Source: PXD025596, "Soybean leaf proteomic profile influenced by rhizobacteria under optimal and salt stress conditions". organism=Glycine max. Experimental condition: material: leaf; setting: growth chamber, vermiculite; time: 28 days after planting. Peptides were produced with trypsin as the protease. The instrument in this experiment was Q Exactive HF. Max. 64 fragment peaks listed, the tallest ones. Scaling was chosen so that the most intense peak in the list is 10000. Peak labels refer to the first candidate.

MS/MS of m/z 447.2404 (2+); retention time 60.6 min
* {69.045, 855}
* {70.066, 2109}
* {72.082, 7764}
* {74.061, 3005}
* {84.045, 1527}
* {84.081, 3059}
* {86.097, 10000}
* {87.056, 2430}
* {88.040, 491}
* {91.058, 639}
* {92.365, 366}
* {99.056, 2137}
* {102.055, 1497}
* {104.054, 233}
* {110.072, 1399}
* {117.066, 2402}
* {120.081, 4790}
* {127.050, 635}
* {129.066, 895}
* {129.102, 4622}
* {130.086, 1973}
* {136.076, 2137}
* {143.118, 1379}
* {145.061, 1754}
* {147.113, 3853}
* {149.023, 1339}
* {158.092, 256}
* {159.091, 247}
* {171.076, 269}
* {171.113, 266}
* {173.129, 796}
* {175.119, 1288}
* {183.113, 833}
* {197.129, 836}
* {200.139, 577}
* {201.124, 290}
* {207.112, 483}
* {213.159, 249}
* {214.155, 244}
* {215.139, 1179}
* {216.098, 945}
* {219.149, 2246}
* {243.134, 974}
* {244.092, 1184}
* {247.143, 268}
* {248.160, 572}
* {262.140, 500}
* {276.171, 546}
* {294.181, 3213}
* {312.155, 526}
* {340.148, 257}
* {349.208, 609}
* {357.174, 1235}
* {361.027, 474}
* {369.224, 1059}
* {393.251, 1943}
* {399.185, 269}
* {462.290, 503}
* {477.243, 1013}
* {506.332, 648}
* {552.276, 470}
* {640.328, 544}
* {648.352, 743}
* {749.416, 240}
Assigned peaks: y1+ +K (147.113), y2+ +F (294.181), y3+ +V (393.251), y4+ +I (506.332), y6+ +NE (749.416), b2+ +GS (145.061), y1-H2O+ (129.102), y1-NH3+ (130.086), y2-H2O+ (276.171), b2-H2O+ (127.050), a2+ (117.066), int. IV (213.159), int. EI-CO (215.139), int. NE-CO (216.098), int. VF-CO (219.149), int. EI (243.134), int. NE (244.092), int. VF (247.143), int. NEI (357.174), imm V (72.082), imm E-H2O (84.045), imm K-NH3 (84.081), imm L/I (86.097), imm N (87.056), imm E (102.055), imm F (120.081)
Interpretation: GSNEIVFK - 0.99
Molecular formula: C40H64N10O13
Calculated mass: 892.4654 Da
Precursor mass error: +0.9 ppm
Explained intensity: 66%
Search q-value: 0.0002